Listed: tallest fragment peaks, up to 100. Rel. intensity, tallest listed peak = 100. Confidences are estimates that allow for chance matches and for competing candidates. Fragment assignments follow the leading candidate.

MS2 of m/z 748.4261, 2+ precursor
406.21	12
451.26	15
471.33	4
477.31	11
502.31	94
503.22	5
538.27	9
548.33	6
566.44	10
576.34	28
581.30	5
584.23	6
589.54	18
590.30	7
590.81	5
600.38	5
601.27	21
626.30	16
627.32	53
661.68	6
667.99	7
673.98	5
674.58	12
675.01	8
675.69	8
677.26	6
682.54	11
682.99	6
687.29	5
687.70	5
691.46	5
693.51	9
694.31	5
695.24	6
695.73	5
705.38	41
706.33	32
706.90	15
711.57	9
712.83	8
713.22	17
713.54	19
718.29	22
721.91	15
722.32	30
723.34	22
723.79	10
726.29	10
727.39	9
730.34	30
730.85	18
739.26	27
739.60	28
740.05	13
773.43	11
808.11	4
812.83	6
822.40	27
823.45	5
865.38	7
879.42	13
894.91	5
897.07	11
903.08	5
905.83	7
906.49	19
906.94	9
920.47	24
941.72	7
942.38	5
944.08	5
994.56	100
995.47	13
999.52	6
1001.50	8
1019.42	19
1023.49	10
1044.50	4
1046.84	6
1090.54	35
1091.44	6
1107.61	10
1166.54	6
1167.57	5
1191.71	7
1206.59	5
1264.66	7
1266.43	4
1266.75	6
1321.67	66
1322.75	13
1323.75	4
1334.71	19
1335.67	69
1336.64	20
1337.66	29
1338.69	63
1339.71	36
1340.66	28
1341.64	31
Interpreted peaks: y(4) 502.31; y(7) +VGD 773.43; y(8) +F 920.47; y(9) +V 1019.42; y(10) +A 1090.54; b(1) +[TMTpro]-T 406.21; b(2) +A 477.31; b(3) +V 576.34; b(5) +FV 822.40; b(6) +G 879.42; b(7) +D 994.56; b(8) +L 1107.61; b(9) +V 1206.59; b(10) +D 1321.67; y(9)-H2O 1001.50; b(4)-H2O 705.38; a(3) 548.33; p-H2O++ 739.60; y(4) 13C 503.22; b(5) 13C 823.45; b(7) 13C 995.47; y(10) 13C 1091.44; b(10) 13C 1322.75
ID: [TMTpro]-TAVFVGDLVDR
Estimated probability: 99%
Monoisotopic mass: 1494.8367 Da
Explained intensity: 36%
Cleavages seen: 10 of 10
Observed mass: 1494.838 Da
Residues the ladder does not order: none

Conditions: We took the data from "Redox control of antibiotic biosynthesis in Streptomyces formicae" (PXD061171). Taxonomy: Streptomyces formicae. Recorded for this sample: material: whole-cell biomass; medium: SFM agar; time: 5 days growth. The sample was digested using trypsin. Peptides were fragmented with CID and the spectra were recorded on Orbitrap Eclipse. Low-resolution MS/MS; allow 0.5 m/z on fragment masses.